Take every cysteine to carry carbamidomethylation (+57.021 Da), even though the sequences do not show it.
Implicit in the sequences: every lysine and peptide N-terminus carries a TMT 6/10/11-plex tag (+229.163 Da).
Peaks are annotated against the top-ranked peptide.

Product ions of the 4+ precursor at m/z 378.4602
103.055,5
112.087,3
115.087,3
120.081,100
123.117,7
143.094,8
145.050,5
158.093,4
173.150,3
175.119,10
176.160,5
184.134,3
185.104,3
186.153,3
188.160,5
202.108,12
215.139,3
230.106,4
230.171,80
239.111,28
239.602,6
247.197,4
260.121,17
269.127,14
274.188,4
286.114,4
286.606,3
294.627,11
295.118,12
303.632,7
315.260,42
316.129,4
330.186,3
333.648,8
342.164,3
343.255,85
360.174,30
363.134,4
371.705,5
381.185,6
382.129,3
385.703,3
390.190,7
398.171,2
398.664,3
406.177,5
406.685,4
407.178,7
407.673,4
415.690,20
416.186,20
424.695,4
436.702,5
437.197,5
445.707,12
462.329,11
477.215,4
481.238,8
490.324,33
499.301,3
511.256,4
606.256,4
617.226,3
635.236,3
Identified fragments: 175.119 y1, 274.188 y2, 499.301 y4, 333.648 y5++, 390.190 y6++, 511.256 y8++, 343.255 b1, 490.324 b2, 158.093 y1-NH3, 381.185 y6-H2O++, 445.707 y7-H2O++, 315.260 a1, 462.329 a2, 112.087 imm R-NH3, 120.081 imm F, 230.171 tag ion
Candidate: LFLELEPQVR with a calcium ion in place of two protons (+37.947 Da) (unlocalised)
Estimated probability: 0.90
Protein: COP9 signalosome complex subunit 1 (Gps1, Q99LD4)
Precursor neutral mass: 1509.812 Da

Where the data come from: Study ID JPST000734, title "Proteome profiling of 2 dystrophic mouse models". The sample comes from Mus musculus. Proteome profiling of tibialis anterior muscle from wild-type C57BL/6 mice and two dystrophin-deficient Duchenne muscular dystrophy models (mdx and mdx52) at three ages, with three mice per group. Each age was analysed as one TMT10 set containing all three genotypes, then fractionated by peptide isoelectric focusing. Sample conditions: strain: C57BL/6 background; material: tibialis anterior muscle; health: mixed: healthy and Duchenne muscular dystrophy models; time: 80 weeks of age; multiplexed genotypes: wild type, mdx, mdx52 (3 mice each); fraction: IEF fraction 53. Digest: trypsin. Recorded with HCD fragmentation (instrument: Q Exactive).